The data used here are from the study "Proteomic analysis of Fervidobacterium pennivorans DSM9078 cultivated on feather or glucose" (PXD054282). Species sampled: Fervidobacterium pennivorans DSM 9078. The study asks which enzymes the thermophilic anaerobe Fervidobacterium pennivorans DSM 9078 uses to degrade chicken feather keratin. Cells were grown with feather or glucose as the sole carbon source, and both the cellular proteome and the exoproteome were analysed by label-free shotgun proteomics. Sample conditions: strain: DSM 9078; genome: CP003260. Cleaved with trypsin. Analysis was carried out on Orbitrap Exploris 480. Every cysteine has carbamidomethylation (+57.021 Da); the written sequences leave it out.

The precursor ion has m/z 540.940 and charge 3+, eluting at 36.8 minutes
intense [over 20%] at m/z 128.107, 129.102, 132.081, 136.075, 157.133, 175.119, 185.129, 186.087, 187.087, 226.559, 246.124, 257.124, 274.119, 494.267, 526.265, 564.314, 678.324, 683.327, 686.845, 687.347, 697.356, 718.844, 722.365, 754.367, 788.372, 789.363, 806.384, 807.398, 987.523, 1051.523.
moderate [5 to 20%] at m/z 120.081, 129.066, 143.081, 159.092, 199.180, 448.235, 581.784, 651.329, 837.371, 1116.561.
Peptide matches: {"IAAGQEPM[Oxidation]KDEIFR": "probable"}
Mods: oxidation on M8
Elemental formula: C70H113N19O23S
Matched intensity: 51%
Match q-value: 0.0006
Precursor neutral mass: 1619.798 Da
Specificity: one end was not made by the enzyme
Residues the ladder does not order: G4-E6, P7-D10, E11-F13
Peak assignments: a2 = 157.133, y8-CH4SO = 987.523, b2 = 185.129, y8 = 1051.523, y1 = 175.119, y13-CH4SO 2+ = 722.365, y12 2+ = 718.844, y13 2+ = 754.367, y12-CH4SO 2+ isotope = 687.347, y12-CH4SO 2+ = 686.845, y8 2+ = 526.265, y8-CH4SO 2+ = 494.267, AGQ internal = 257.124, y11 2+ = 683.327, y4 = 564.314, y11-CH4SO 2+ = 651.329, imm. F = 120.081, y9-CH4SO = 1116.561, y9-H2O 2+ = 581.784